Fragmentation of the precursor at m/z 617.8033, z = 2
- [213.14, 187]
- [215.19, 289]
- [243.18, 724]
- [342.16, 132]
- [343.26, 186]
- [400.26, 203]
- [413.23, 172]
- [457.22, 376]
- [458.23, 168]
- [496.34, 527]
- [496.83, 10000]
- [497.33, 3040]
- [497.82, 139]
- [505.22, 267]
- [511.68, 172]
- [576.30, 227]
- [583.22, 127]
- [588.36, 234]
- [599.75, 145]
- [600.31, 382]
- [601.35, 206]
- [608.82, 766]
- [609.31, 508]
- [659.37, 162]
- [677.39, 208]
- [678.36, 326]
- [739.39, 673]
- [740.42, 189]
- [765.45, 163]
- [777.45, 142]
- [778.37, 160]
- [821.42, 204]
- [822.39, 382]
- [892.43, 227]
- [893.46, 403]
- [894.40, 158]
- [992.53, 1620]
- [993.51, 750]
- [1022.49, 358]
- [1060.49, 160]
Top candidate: IEPGVYAGSGER
Confidence: high
Monoisotopic mass: 1233.5990 Da
Bonds covered: 5 of 11
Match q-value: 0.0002
Source protein: ribonuclease H (AB1Y20_023563, A0AB34JGM7)
Protein positions: 333-344
Order taken from the database: I1-E2, P3-V5, G8-E11
Annotation: 505.22 = y(5); 576.30 = y(6); 739.39 = y(7); 992.53 = y(10); 496.83 = y(10)^2; 243.18 = b(2); 496.34 = b(5); 659.37 = b(6); 1060.49 = b(11); 821.42 = y(8)-NH3; 215.19 = a(2); 608.82 = precursor-H2O^2; 740.42 = y(7) iso1; 993.51 = y(10) iso1

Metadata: Organism of origin: Prymnesium parvum. Sample conditions: strain: 12B1; material: lyophilized cell pellet; extract: tryptic peptides (urea/SDS lysate). The protease used was trypsin. Precursors were fragmented using CID; instrument: Orbitrap Fusion. MS2 resolution: low (0.5 m/z tolerance).